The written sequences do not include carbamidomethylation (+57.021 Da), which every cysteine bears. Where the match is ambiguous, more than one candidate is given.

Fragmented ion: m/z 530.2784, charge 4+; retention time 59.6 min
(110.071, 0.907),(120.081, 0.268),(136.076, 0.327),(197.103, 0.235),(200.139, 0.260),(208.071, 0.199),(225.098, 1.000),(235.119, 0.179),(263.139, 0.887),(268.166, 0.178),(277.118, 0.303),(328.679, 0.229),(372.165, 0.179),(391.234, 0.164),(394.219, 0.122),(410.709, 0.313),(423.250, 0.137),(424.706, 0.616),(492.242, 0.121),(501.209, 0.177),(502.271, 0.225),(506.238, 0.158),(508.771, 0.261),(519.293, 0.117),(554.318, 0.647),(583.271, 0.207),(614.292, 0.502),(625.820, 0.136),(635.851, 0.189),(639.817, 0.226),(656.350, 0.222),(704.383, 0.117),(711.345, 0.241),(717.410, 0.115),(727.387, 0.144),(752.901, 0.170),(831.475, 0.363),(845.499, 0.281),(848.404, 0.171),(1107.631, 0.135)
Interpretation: SHFELPHYPGLLAHQKPF
Chance of being right: 0.99
Precursor error: -0.1 ppm | Matched intensity: 81% | Bond coverage: 14 of 17 | Organism: Homo sapiens | Stretches of unproven order: S1-H2, P9-G10, P17-F18
Fragment assignments:
(110.071, 0.907) imm. H,(120.081, 0.268) imm. F,(136.076, 0.327) imm. Y,(197.103, 0.235) a2,(200.139, 0.260) none,(208.071, 0.199) none,(225.098, 1.000) b2,(235.119, 0.179) PH internal,(263.139, 0.887) y2,(268.166, 0.178) PGL internal,(277.118, 0.303) FE internal,(328.679, 0.229) y5²⁺,(372.165, 0.179) b3,(391.234, 0.164) y3,(394.219, 0.122) HQK internal,(410.709, 0.313) none,(423.250, 0.137) none,(424.706, 0.616) b7²⁺,(492.242, 0.121) none,(501.209, 0.177) b4,(502.271, 0.225) y13³⁺,(506.238, 0.158) b8²⁺,(508.771, 0.261) none,(519.293, 0.117) y4,(554.318, 0.647) y10²⁺,(583.271, 0.207) b10²⁺,(614.292, 0.502) b5,(625.820, 0.136) none,(635.851, 0.189) y11²⁺,(639.817, 0.226) b11²⁺,(656.350, 0.222) y5,(704.383, 0.117) y12²⁺,(711.345, 0.241) b6,(717.410, 0.115) none,(727.387, 0.144) y6,(752.901, 0.170) y13²⁺,(831.475, 0.363) none,(845.499, 0.281) none,(848.404, 0.171) b7,(1107.631, 0.135) y10

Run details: Derived from Homo sapiens. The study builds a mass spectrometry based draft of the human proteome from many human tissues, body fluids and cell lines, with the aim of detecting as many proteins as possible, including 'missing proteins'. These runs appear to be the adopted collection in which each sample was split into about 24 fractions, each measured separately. Fragmented using HCD.